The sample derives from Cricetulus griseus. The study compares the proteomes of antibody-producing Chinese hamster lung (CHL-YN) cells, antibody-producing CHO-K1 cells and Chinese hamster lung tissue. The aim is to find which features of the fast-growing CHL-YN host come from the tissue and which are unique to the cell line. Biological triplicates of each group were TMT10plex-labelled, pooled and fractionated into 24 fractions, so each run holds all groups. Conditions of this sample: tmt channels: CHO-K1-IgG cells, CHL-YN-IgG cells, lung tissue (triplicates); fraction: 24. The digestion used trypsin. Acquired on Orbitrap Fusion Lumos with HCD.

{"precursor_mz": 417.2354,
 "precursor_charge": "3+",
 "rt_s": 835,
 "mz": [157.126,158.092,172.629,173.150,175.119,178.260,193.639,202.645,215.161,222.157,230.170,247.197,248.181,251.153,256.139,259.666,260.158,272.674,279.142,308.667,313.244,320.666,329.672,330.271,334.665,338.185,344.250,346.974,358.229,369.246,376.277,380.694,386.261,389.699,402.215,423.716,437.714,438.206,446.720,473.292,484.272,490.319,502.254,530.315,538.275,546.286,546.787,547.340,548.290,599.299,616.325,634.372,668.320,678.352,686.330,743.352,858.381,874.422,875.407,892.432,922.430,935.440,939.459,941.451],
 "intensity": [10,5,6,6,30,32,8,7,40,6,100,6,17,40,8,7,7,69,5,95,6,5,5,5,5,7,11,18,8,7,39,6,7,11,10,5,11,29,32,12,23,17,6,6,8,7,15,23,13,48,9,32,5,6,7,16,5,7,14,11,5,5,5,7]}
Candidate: (tmt)-RDDSGNK(tmt)
Estimated confidence: 99%
PTMs: a TMT 6/10/11-plex tag on the N-terminus and a TMT 6/10/11-plex tag on K7
Monoisotopic mass: 1248.6828 Da
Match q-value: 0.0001
From protein: ADP-ribose pyrophosphatase, mitochondrial (Nudt9, G3IGY6)
Protein positions: 180-186
Observed mass: 1248.684 Da
Stretches of unproven order: none
Identified fragments:
b1++: 193.64
cleaved tag: 230.17
b2++: 251.15
b3++: 308.67
y1: 376.28
b5++: 380.69
b6++: 437.71
y2-NH3: 473.29
b2-NH3: 484.27
y2: 490.32
y3-NH3: 530.32
y3: 547.34
b3-NH3: 599.30
b3: 616.33
y4: 634.37
b4-NH3: 686.33
b5-NH3: 743.35
b6: 874.42